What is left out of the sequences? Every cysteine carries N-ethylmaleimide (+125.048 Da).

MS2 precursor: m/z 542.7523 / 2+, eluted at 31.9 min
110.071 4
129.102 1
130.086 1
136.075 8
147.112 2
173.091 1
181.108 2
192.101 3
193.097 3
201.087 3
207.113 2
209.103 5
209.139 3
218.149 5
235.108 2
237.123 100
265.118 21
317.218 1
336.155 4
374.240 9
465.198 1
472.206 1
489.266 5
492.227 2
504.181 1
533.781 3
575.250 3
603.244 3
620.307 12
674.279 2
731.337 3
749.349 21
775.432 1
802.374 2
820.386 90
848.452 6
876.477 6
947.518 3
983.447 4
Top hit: TYAEMDGVAK
Confidence: confident
Other possibilities: nothing close
Elemental formula: C46H73N11O17S | Calculated mass: 1083.4907 Da | Precursor mass error: -0.6 ppm | Precursor neutral mass: 1083.490 Da
Explained peaks:
- y1-H2O, 129.10
- y1-NH3, 130.09
- imm(Y), 136.08
- y1, 147.11
- internal AE-CO, 173.09
- internal AE, 201.09
- internal YA-CO, 207.11
- y2, 218.15
- internal YA, 235.11
- a2, 237.12
- b2, 265.12
- y3, 317.22
- b3, 336.16
- y4, 374.24
- b4, 465.20
- y5, 489.27
- y9++, 492.23
- y6, 620.31
- y7-H2O, 731.34
- y7, 749.35
- y8-H2O, 802.37
- y8, 820.39
- y9, 983.45

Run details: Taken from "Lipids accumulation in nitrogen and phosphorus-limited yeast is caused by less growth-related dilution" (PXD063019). The study covers Yarrowia lipolytica and Rhodotorula toruloides. Conditions of this sample: strain: IFO0880; material: cells; method: label-free data-dependent acquisition, Orbitrap Fusion Lumos. Protease for the digest: trypsin. The fragmentation method was HCD.